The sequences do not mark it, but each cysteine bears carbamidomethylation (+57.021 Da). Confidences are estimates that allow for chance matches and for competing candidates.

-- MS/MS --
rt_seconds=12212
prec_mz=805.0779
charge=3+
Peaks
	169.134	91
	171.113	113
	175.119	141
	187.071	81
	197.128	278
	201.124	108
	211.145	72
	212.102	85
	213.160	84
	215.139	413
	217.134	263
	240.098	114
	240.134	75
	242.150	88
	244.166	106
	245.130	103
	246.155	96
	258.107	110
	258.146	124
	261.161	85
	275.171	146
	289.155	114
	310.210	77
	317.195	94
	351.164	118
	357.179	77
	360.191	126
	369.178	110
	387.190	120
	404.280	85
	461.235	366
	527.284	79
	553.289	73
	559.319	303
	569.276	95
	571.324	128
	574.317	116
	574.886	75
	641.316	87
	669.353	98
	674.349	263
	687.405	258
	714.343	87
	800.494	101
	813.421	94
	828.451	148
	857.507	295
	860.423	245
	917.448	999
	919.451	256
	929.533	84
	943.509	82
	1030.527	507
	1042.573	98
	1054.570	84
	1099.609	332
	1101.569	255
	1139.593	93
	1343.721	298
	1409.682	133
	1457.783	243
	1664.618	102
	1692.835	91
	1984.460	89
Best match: VALQDAASGLQEQALGWDELAAR at M+1 (0.90)
Molecular formula: C104H166N30O36 | Calculated mass: 2411.2081 Da | Cleavages seen: 14 of 22 | Protein match: Multimerin-2 (MMRN2, Q9H8L6) | Position in protein: 639-661 | Observed mass: 2412.212 Da (M+1 peak)
Marked peaks:
y8	917.45
y9	1030.53
y5	559.32
y6	674.35
y10	1101.57
y7	860.42
y1	175.12
internal SGL	258.15
b2	171.11
internal DAA	258.11
b7	669.35
y2	246.16
y3	317.20
b9	813.42
internal ALG	242.15
b11	1054.57
b5	527.28
internal LQD	357.18
internal SGL-H2O	240.13

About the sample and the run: The sample was obtained from Homo sapiens. Enzyme: trypsin. Peptide fragmentation: HCD.